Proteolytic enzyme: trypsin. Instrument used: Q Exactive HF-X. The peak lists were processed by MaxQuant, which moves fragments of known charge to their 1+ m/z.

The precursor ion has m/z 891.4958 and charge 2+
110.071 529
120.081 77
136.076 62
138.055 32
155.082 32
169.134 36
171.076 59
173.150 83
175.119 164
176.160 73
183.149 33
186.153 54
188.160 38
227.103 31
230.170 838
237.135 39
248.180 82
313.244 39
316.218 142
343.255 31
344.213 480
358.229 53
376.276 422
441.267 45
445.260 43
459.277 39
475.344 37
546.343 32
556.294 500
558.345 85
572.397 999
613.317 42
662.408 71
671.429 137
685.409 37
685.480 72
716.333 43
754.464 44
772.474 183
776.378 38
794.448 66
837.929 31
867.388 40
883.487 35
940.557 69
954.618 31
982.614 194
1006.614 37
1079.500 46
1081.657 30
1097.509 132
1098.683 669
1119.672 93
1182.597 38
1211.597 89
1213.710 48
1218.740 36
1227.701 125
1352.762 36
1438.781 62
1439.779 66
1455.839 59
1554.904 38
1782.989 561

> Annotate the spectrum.
572.397: y3+
230.170: tag ion
556.294: b3+
344.213: b1+
376.276: y1+
316.218: a1+
1097.509: b8+
120.081: imm(F)
685.480: y4+
1439.779: y11+ isotope
136.076: imm(Y)
1438.781: y11+
1079.500: b8-H2O+
441.267: b2+
613.317: b4+
776.378: b5+
1006.614: y7+
475.344: y2+

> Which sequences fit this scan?
(tmt)-NPN(deam)GYSFSIPVK(tmt)
How sure: almost certain
Also possible: none

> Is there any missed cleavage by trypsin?
None present.

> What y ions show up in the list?
y1, y2, y3, y4, y7 and y11.

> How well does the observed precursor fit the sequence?
Error +0.3 ppm vs. calculated m/z 891.4955.

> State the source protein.
Apolipoprotein B-100 (APOB, P04114), residues 3713 to 3724.